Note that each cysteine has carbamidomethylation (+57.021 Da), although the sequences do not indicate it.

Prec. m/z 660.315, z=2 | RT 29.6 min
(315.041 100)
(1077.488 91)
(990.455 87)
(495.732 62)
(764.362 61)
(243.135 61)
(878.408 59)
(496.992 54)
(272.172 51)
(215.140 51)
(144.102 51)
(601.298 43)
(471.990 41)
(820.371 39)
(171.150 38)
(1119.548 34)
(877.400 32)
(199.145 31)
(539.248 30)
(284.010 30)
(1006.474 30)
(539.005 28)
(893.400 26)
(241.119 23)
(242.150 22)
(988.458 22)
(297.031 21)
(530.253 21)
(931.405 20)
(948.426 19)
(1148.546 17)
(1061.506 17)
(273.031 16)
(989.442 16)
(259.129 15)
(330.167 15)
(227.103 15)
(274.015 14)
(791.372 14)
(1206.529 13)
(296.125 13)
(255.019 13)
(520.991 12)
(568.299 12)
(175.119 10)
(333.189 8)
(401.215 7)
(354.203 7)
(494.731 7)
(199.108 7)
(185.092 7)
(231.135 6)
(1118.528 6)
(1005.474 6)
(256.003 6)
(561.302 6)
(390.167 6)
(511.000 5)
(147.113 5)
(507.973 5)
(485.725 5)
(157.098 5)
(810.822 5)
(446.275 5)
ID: IESPEYAEEPR, probability 99%
PTMs: none; Matched intensity: 40%; Cleavages seen: 10 of 10; Organism: Homo sapiens; Observed mass: 1318.615 Da; Order not fixed by the main ion series: none
Marked peaks: 175.119 y1 | 215.140 a2 | 243.135 b2 | 272.172 y2 | 330.167 b3 | 390.167 int. PEY | 401.215 y3 | 495.732 y8++ | 530.253 y4 | 539.248 y9++ | 601.298 y5 | 764.362 y6 | 893.400 y7 | 990.455 y8 | 1077.488 y9 | 1206.529 y10

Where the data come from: Species sampled: Homo sapiens. Fragmentation = HCD.